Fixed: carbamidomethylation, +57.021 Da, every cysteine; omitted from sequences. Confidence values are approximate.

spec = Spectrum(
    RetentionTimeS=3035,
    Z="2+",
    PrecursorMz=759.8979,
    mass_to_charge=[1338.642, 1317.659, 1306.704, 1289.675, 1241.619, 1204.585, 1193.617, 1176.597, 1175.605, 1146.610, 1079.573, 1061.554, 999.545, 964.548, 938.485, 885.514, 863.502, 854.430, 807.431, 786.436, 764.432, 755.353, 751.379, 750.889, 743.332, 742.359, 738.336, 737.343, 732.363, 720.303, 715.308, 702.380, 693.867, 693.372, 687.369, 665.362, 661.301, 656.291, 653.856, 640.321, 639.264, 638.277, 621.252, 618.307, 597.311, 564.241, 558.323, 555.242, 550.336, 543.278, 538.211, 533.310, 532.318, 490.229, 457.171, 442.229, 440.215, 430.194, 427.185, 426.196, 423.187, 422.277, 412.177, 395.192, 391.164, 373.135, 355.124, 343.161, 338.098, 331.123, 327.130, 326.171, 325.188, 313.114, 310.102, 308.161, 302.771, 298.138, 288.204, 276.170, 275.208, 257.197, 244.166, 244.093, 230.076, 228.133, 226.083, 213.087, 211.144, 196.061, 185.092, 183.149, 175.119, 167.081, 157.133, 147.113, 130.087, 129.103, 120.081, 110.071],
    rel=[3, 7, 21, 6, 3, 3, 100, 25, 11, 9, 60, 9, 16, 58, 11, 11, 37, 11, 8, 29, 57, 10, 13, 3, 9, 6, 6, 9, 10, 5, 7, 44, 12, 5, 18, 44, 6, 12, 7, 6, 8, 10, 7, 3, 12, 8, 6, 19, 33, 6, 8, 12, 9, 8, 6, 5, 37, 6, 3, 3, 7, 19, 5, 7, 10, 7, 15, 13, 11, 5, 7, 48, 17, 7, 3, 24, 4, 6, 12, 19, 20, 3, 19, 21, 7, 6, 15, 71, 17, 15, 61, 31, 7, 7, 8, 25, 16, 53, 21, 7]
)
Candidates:
- DPLNDTVVDQFKK (very high, 99%)
Elemental formula: C67H107N17O23 | Error: +5.7 ppm | Intensity explained: 76% | Precursor neutral mass: 1517.781 Da | Order not fixed by the main ion series: none
Fragment annotation: Imm-F 120.081, y1-H2O 129.103, y1-NH3 130.087, y1 147.113, internal-PL-CO 183.149, a2 185.092, internal-PL 211.144, b2 213.087, internal-LN 228.133, internal-ND 230.076, internal-DQ 244.093, y2-H2O 257.197, y2 275.208, internal-FK 276.170, b3-H2O 308.161, internal-NDT-H2O 313.114, internal-PLN 325.188, b3 326.171, internal-NDT 331.123, internal-LND 343.161, internal-DQF 391.164, y3 422.277, b4-NH3 423.187, internal-NDTV 430.194, b4 440.215, internal-VVDQ 442.229, internal-VDQF 490.229, y4-NH3 533.310, b5-NH3 538.211, y4 550.336, b5 555.242, y10(2+) 597.311, b6-H2O 638.277, b6-NH3 639.264, y11(2+) 653.856, b6 656.291, y5 665.362, y12-H2O(2+) 693.372, y12-NH3(2+) 693.867, y12(2+) 702.380, b7-H2O 737.343, b7-NH3 738.336, p-H2O(2+) 750.889, p-NH3(2+) 751.379, b7 755.353, y6 764.432, b8 854.430, y7 863.502, y8 964.548, y9 1079.573, y10-H2O 1175.605, y10-NH3 1176.597, y10 1193.617, y11-NH3 1289.675, y11 1306.704

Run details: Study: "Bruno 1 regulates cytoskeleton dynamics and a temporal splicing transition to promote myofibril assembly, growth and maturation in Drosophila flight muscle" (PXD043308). This sample is of Drosophila melanogaster origin. The sample: material: flight muscle. The sample was digested using trypsin. These are HCD spectra acquired on Q Exactive HF.